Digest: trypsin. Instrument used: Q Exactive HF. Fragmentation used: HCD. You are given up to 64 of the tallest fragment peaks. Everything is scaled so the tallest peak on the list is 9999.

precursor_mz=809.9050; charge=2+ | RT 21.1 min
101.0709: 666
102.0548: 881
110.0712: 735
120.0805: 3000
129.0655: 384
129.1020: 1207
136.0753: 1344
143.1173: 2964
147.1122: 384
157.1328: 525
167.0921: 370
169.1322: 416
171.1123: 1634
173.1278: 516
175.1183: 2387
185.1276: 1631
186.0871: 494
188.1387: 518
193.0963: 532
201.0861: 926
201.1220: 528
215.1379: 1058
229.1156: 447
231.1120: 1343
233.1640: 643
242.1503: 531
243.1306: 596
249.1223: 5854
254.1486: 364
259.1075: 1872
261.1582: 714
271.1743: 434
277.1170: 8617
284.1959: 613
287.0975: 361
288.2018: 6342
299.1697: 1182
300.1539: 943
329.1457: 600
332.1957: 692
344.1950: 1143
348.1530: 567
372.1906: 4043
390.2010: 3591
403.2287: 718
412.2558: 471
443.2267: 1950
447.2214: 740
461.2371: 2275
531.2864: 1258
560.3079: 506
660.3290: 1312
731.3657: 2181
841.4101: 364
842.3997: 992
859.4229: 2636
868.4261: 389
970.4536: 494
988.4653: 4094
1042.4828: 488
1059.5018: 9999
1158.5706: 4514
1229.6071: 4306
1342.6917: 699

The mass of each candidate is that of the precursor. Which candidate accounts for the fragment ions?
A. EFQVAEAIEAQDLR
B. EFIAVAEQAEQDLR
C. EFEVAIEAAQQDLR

Best fit: B
Matching the b and y ions to the spectrum gives 7 for A, 16 for B and 6 for C.

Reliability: very high
Fragment assignments: 1059.5018 y9 | 277.1170 b2 | 288.2018 y2 | 249.1223 a2 | 1158.5706 y10 | 1229.6071 y11 | 988.4653 y8 | 372.1906 b3-18 | 390.2010 b3 | 120.0805 F immonium | 143.1173 internal-AV-28 | 859.4229 y7 | 175.1183 y1 | 461.2371 b4 | 731.3657 y6 | 443.2267 b4-18 | 259.1075 b2-18 | 171.1123 internal-AV | 185.1276 internal-IA | 660.3290 y5 | 531.2864 y4 | 842.3997 y7-17 | 300.1539 internal-VAE | 201.0861 internal-AE | 102.0548 a1 | 403.2287 y3 | 261.1582 internal-FI | 1342.6917 y12 | 332.1957 internal-FIA | 101.0709 Q immonium | 233.1640 internal-FI-28 | 284.1959 internal-IAV | 329.1457 internal-AEQ | 242.1503 internal-AVA | 201.1220 internal-DL-28 | 157.1328 internal-IA-28 | 560.3079 b5 | 970.4536 y8-18 | 1042.4828 y9-17 | 229.1156 internal-DL | 271.1743 y2-17 | 841.4101 y7-18